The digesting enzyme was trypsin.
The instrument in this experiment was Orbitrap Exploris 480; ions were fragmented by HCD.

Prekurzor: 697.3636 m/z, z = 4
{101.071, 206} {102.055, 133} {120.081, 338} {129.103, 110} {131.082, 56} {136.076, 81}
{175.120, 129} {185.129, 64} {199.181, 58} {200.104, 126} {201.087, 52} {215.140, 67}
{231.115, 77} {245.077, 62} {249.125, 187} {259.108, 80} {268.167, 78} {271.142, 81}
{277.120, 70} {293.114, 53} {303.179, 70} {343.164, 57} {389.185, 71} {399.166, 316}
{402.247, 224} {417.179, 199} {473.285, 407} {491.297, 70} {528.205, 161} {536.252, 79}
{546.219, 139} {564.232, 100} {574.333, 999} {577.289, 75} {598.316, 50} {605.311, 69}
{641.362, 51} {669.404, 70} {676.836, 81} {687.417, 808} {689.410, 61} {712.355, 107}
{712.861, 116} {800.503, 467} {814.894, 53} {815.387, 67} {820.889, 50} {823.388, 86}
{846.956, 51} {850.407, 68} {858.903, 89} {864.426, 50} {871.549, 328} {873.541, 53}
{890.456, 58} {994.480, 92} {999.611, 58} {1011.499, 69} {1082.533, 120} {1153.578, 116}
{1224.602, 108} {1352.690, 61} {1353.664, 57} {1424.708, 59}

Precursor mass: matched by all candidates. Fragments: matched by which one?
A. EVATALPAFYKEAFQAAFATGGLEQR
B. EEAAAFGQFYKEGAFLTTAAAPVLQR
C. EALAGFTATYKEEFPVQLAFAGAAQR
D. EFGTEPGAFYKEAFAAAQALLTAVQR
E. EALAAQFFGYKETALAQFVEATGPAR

Best fit: D

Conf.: 99%
Explained peaks: {"175.12": "y1 +R", "303.18": "y2 +Q", "402.25": "y3 +V", "473.29": "y4 +A", "574.33": "y5 +T", "687.42": "y6 +L", "800.50": "y7 +L", "871.55": "y8 +A", "277.12": "b2 +EF", "564.23": "b5 +GTE", "823.39": "b15 2+", "858.90": "b16 2+ +A", "669.40": "y6-H2O", "491.30": "y9-H2O 2+", "259.11": "b2-H2O", "417.18": "b4-H2O", "546.22": "b5-H2O", "102.06": "a1", "249.13": "a2", "185.13": "int. AL", "200.10": "int. AQ", "201.09": "int. EA", "215.14": "int. LT", "271.14": "int. AAQ", "536.25": "int. PGAFY", "101.07": "Q immonium", "120.08": "F immonium", "136.08": "Y immonium"}